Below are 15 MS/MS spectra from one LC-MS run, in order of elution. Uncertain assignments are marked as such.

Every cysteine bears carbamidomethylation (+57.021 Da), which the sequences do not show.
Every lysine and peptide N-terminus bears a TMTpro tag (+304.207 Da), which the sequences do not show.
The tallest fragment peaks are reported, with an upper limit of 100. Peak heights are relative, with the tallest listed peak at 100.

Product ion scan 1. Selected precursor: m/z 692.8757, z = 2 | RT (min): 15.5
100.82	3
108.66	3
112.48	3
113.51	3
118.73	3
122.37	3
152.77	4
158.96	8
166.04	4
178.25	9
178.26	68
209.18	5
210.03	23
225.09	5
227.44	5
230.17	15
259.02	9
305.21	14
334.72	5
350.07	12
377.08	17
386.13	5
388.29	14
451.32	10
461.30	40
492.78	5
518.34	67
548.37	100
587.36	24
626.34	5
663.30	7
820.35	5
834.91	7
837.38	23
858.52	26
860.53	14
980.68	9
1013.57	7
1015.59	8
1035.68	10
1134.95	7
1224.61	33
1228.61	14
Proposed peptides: not identified

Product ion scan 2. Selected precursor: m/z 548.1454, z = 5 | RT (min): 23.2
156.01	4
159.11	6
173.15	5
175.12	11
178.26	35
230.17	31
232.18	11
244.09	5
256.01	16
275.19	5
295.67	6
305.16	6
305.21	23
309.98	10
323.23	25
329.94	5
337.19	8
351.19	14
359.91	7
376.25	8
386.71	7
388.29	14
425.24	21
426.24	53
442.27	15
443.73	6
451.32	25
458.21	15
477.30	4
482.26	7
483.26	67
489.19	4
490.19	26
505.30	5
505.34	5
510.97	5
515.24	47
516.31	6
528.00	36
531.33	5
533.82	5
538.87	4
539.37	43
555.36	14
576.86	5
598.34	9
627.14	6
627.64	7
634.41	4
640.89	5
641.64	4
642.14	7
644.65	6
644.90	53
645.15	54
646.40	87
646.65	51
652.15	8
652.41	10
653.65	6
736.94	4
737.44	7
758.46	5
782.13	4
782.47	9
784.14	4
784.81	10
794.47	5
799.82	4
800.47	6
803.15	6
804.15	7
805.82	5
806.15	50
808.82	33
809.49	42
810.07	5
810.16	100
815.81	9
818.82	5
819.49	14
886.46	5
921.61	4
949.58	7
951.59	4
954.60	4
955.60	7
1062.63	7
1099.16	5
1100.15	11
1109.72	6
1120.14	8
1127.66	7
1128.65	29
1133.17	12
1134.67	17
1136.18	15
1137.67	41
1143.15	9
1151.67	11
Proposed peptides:
* AEKEEKPEKK | fair, 65%
Peak identities: tag ion = 305.21, b1+ = 376.25, y1+ = 451.32, a2+ = 477.30, b2+ = 505.30, b4++ = 533.82, y4++ = 555.36, b5++ = 598.34, y4+ = 1109.72

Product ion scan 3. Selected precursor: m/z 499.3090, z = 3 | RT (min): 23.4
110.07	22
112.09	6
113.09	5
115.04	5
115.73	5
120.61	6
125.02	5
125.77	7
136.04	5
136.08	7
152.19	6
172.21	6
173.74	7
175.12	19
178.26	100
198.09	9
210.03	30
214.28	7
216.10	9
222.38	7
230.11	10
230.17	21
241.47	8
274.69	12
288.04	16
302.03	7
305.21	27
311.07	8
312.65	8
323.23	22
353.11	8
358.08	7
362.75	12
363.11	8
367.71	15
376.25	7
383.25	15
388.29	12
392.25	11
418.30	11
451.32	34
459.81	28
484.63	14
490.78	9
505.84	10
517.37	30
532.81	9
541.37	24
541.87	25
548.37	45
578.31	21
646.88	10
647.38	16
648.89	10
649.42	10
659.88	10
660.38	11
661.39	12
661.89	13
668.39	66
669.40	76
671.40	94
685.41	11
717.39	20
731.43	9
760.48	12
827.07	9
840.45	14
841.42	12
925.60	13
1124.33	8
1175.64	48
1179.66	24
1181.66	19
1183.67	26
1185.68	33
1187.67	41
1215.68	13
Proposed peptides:
* SADRLTPK | good, 85%
Mass error: +2.4 ppm
Peak identities: R-NH3 immonium = 112.09, y2++ = 274.69, tag ion = 305.21, b4++ = 367.71, b1+ = 392.25, y1+ = 451.32, y5++ = 459.81, y2+ = 548.37, b3+ = 578.31, y3+ = 649.42, b4-NH3+ = 717.39

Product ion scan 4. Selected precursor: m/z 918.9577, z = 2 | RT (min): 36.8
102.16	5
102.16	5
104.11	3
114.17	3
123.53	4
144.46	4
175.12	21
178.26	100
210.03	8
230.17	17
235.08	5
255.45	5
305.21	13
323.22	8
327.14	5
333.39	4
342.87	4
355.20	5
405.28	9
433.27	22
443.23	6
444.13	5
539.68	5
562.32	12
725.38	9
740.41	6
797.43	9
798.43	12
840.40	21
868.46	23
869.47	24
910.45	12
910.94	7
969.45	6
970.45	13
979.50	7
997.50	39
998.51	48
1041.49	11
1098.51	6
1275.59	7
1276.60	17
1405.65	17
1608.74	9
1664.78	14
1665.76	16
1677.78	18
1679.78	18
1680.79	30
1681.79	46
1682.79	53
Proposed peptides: no confident match

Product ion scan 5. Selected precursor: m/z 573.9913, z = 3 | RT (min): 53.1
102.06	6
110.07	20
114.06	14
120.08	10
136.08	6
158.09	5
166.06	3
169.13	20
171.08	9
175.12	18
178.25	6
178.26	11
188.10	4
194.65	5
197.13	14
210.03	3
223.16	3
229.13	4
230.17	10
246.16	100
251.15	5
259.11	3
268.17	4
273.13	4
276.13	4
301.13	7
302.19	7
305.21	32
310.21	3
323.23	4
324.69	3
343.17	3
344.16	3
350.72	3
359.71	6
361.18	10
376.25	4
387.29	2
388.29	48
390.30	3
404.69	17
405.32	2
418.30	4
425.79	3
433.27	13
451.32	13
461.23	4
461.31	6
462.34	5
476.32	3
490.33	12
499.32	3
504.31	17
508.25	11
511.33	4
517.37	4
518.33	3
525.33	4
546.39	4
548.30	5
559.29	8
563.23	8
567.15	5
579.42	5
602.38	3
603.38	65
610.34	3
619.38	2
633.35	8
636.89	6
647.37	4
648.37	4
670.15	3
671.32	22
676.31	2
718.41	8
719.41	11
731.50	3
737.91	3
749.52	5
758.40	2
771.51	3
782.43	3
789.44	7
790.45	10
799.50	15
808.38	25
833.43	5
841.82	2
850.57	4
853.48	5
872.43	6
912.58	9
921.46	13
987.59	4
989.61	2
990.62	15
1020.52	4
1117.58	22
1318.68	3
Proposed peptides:
* AGGLAADASRRSGAR | tentative, 45%
Peak identities: y1-NH3+ = 158.09, y1+ = 175.12, y2-NH3+ = 229.13, y2+ = 246.16, tag ion = 305.21, b1+ = 376.25, b2+ = 433.27, y11++ = 559.29, b4+ = 603.38, b13++ = 737.91, y7+ = 789.44, y11+ = 1117.58

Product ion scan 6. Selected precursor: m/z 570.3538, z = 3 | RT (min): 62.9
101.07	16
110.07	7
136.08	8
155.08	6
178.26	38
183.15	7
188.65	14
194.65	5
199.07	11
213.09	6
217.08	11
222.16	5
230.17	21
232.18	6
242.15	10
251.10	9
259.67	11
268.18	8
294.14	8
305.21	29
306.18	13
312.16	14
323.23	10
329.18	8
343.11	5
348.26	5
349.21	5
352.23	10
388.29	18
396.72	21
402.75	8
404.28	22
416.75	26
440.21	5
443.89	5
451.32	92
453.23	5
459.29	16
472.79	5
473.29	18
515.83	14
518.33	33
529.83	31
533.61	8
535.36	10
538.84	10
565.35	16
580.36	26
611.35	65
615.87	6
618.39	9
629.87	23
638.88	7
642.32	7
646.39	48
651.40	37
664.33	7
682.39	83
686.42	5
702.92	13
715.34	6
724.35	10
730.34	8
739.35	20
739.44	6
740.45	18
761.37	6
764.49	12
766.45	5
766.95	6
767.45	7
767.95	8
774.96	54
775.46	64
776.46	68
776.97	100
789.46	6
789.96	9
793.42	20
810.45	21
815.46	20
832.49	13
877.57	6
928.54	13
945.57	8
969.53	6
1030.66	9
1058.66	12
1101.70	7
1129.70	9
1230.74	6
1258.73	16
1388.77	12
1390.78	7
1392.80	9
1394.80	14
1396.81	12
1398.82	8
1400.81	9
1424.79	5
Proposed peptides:
* RIEELLAEK | good, 85%
Mass error: +0.9 ppm
Peak identities: tag ion = 305.21, b3++ = 352.23, b4++ = 416.75, y1+ = 451.32, b5++ = 473.29, b6++ = 529.83, b7++ = 565.35, y2+ = 580.36, y8-H2O++ = 615.87, b8++ = 629.87, y3+ = 651.40, b3-NH3+ = 686.42, y4+ = 764.49, b4-NH3+ = 815.46, b4+ = 832.49, y5+ = 877.57, b5-NH3+ = 928.54, b5+ = 945.57, a6+ = 1030.66, b6+ = 1058.66, a7+ = 1101.70, b7+ = 1129.70, y8-H2O+ = 1230.74, b8+ = 1258.73

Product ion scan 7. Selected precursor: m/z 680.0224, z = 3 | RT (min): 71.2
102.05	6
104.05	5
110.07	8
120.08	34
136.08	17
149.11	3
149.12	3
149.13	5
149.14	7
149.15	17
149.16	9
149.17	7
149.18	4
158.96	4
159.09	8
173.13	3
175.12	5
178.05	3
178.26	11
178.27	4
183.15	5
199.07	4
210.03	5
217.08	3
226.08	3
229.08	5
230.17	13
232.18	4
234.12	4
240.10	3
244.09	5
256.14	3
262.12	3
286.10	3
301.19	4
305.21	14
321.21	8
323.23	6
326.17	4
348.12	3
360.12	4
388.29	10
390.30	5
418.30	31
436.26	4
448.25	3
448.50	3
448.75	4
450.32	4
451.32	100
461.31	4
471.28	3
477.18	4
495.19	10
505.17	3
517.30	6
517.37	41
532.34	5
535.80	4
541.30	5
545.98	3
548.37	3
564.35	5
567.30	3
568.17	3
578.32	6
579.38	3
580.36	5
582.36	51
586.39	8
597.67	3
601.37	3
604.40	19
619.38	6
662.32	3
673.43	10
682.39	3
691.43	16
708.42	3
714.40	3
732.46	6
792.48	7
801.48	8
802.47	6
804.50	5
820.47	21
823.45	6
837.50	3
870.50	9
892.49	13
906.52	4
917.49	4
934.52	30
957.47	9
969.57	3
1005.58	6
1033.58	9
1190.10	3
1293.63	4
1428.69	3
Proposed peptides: no confident match

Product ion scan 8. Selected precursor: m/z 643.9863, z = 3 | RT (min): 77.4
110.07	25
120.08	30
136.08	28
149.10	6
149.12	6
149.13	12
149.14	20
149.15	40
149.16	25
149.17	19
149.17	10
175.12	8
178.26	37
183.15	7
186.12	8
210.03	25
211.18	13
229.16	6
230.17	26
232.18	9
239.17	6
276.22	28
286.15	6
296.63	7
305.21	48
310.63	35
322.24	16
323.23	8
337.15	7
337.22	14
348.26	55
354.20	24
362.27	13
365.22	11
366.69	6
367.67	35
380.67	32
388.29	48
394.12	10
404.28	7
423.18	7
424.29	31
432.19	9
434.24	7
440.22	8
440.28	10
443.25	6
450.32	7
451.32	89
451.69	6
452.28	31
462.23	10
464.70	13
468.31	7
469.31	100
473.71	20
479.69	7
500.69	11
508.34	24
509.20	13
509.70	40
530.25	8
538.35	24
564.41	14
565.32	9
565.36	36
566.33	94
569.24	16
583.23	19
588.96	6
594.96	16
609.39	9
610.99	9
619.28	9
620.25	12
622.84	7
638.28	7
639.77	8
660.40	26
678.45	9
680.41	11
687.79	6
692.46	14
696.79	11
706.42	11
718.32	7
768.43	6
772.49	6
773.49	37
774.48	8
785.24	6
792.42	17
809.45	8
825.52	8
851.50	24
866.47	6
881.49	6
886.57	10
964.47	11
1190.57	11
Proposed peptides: no peptide assigned

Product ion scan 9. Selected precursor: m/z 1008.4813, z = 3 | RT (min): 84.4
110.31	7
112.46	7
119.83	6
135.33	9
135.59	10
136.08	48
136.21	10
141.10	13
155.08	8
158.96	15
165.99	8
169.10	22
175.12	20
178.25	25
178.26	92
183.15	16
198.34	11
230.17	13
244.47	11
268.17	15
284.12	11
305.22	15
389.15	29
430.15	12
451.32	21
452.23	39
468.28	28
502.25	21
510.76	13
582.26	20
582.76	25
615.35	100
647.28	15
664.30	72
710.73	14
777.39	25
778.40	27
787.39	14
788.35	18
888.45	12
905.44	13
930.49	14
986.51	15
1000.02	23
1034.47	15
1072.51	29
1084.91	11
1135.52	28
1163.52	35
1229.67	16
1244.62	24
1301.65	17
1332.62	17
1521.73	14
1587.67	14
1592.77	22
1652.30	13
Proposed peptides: no confident match

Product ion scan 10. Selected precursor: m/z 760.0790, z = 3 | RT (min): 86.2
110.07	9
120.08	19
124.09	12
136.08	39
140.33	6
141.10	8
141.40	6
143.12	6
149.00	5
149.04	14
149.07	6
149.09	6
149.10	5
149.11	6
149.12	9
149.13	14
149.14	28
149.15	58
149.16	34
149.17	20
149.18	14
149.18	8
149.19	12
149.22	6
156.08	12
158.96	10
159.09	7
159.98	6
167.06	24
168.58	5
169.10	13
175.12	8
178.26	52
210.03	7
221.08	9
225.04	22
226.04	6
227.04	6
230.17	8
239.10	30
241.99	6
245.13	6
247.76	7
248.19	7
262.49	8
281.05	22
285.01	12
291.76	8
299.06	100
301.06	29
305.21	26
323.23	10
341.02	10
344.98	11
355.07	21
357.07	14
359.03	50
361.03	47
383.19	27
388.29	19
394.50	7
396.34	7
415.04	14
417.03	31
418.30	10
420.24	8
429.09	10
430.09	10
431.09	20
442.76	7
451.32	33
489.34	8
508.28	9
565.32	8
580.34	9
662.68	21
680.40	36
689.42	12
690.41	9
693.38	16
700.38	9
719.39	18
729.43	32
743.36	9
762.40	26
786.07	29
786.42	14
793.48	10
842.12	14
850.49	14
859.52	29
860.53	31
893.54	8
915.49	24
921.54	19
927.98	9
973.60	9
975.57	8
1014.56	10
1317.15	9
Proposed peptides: no confident match

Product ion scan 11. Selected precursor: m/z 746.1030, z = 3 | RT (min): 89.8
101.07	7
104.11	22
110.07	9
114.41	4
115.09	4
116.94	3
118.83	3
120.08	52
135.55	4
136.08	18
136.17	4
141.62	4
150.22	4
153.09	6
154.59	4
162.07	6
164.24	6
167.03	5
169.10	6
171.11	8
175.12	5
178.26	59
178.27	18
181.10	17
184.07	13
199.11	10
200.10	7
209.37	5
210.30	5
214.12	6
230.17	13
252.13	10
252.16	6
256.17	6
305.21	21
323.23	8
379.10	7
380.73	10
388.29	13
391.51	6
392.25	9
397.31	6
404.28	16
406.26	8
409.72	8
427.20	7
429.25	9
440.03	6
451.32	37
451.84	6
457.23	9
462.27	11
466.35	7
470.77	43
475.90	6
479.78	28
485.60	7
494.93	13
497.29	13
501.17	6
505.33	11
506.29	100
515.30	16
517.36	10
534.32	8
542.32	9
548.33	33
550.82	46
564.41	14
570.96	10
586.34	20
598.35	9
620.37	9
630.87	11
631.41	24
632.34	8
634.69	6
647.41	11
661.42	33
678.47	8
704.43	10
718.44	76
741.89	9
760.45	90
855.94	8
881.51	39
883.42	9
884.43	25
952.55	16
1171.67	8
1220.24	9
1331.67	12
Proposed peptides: no confident match

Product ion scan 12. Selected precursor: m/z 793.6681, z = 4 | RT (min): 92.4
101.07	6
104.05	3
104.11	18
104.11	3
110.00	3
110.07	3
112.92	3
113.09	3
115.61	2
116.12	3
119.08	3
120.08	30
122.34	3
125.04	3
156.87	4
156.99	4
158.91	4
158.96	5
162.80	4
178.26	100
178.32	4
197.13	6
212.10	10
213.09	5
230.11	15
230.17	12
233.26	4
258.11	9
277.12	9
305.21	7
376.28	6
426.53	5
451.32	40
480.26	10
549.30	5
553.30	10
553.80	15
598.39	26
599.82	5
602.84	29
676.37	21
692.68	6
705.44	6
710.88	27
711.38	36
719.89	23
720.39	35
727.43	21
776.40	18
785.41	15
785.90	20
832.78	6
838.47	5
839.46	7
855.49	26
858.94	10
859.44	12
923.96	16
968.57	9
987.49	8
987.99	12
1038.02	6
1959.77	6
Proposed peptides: unknown

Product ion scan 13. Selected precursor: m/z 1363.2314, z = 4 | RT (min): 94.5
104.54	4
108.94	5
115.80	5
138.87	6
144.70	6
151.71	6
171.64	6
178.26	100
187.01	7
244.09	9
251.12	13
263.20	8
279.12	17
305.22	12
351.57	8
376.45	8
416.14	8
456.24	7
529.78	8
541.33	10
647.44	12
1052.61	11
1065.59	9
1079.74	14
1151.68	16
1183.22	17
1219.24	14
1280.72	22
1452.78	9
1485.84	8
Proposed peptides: no confident match

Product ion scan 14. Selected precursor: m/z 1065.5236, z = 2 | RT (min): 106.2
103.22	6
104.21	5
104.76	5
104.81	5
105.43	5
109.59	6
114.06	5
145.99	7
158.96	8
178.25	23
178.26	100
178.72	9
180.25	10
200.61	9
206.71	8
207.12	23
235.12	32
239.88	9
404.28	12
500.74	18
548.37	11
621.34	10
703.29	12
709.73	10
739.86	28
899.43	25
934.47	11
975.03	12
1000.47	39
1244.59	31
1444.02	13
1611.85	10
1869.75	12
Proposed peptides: no reliable match

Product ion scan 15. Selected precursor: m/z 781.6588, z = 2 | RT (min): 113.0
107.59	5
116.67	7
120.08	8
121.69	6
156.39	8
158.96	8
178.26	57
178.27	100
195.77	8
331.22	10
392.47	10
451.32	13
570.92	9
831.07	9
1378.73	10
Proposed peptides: unknown

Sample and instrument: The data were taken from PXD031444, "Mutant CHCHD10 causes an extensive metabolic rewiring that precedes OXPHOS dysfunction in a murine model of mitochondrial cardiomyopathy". Sample from Mus musculus. Sample details: material: heart. The protease used was trypsin. MS instrument: Orbitrap Fusion Lumos | fragmentation: HCD.